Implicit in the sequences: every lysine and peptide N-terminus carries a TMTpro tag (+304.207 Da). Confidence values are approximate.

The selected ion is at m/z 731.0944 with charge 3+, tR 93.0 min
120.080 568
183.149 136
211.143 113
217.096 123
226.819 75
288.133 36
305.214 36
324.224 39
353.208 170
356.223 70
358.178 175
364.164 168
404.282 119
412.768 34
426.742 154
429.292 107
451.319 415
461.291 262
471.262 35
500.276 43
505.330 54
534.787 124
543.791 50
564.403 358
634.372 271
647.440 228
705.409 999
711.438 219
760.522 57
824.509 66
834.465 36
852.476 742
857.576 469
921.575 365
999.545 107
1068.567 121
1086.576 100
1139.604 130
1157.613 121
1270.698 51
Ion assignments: 451.319 -> y1 +K, 564.403 -> y2 +L, 711.438 -> y3 +M[Oxidation], 356.223 -> y3^2, 412.768 -> y4^2 +L, 921.575 -> y5 +P, 461.291 -> y5^2, 404.282 -> b1 +V, 505.330 -> b2 +T, 634.372 -> b3 +E, 705.409 -> b4 +A, 852.476 -> b5 +F, 999.545 -> b6 +F, 1086.576 -> b7 +S, 1157.613 -> b8 +A, 1270.698 -> b9 +L, 647.440 -> y3-CH4SO, 324.224 -> y3-CH4SO^2, 760.522 -> y4-CH4SO, 857.576 -> y5-CH4SO, 429.292 -> y5-CH4SO^2, 834.465 -> b5-H2O, 1068.567 -> b7-H2O, 1139.604 -> b8-H2O, 183.149 -> LP-CO internal, 211.143 -> LP internal, 358.178 -> PLM[Oxidation] internal, 471.262 -> LPLM[Oxidation] internal, 120.080 -> imm. F, 305.214 -> whole tag
Peptide call: VTEAFFSALPLM[Oxidation]LK
P(correct): 99%
Mass error: -0.3 ppm
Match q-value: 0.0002
Residues the ladder does not order: none

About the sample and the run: Protein cleavage by trypsin. Acquired on Orbitrap Fusion Lumos.